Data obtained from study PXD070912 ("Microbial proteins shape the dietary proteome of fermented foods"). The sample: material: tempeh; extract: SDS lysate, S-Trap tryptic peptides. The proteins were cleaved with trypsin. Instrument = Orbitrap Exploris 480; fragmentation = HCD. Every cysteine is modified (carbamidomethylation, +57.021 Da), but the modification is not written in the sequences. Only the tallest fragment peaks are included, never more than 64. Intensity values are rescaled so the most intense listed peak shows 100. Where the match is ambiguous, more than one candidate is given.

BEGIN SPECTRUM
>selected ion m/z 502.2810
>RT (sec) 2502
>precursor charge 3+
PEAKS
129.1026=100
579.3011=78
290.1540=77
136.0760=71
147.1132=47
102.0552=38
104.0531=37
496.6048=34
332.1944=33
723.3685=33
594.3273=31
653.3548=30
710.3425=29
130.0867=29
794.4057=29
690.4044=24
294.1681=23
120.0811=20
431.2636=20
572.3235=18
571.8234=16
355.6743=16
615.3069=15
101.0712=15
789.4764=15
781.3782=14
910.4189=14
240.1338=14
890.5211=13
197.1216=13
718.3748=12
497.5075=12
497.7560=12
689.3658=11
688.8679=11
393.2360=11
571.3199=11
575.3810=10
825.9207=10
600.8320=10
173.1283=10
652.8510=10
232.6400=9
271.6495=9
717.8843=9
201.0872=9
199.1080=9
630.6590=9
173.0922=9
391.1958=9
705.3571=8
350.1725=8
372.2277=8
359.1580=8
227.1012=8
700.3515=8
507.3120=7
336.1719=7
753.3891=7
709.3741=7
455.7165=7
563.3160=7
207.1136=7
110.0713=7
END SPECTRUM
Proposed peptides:
1. KDDQKTVDTTLLK [near certain, 99%]
Molecular formula: C64H113N17O24 | Error: +4.5 ppm | Intensity explained: 28% | Bonds covered: 7 of 12 | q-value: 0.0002 | Observed mass: 1503.821 Da | Residues whose order the peaks leave open: Q4-K5, T9-L12
Ions assigned:
147.1132  y1
575.3810  y5
690.4044  y6
789.4764  y7
890.5211  y8
688.8679  y12^2
359.1580  b3
615.3069  b5
129.1026  y1-H2O
130.0867  y1-NH3
227.1012  b2-NH3
350.1725  b6-NH3^2
496.6048  prec-NH3^3
101.0712  immonium Q
689.3658  y12^2 iso1
Probable second peptide in the scan: RHVADMAEYVGQK, 3+, precursor 501.92. Ions: b2 294.1681, y3 332.1944, b3 393.2360, y4 431.2636, b5 579.3011, y5 594.3273, b6 710.3425, y6 723.3685, b7 781.3782, y7 794.4057, b8 910.4189